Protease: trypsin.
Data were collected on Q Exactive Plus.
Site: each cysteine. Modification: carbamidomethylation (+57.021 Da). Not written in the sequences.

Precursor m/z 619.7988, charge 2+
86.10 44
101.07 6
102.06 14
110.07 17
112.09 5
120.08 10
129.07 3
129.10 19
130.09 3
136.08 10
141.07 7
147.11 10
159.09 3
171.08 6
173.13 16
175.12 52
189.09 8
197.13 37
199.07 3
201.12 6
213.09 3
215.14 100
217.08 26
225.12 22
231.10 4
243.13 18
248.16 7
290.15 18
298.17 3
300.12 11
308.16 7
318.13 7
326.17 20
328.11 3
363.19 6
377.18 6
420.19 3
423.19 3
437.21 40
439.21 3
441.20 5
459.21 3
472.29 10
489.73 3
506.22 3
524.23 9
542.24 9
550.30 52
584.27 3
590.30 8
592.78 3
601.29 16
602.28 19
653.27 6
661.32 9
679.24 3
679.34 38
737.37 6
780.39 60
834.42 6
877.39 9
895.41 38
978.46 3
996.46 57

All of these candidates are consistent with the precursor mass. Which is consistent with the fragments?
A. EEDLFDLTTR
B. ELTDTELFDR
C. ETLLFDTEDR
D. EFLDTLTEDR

Choice B (ELTDTELFDR). Count the b and y ions that match: 1 for A, 10 for B, 5 for C and 2 for D.

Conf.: 99%
Peak assignments: 215.14 -> a2; 780.39 -> y6; 996.46 -> y8; 175.12 -> y1; 550.30 -> y4; 86.10 -> imm(L/I); 437.21 -> y3; 895.41 -> y7; 679.34 -> y5; 217.08 -> int(TD); 225.12 -> b2-H2O; 326.17 -> b3-H2O; 243.13 -> b2; 290.15 -> y2; 102.06 -> a1; 300.12 -> int(TDT-H2O); 120.08 -> imm(F); 661.32 -> y5-H2O; 542.24 -> b5-H2O; 189.09 -> int(TD-CO); 318.13 -> int(TDT); 441.20 -> b4-H2O; 112.09 -> imm(R-NH3); 231.10 -> int(TE); 199.07 -> int(TD-H2O); 420.19 -> y3-NH3; 439.21 -> y7-H2O^2+; 489.73 -> y8-H2O^2+; 459.21 -> b4; 213.09 -> int(TE-H2O); 978.46 -> y8-H2O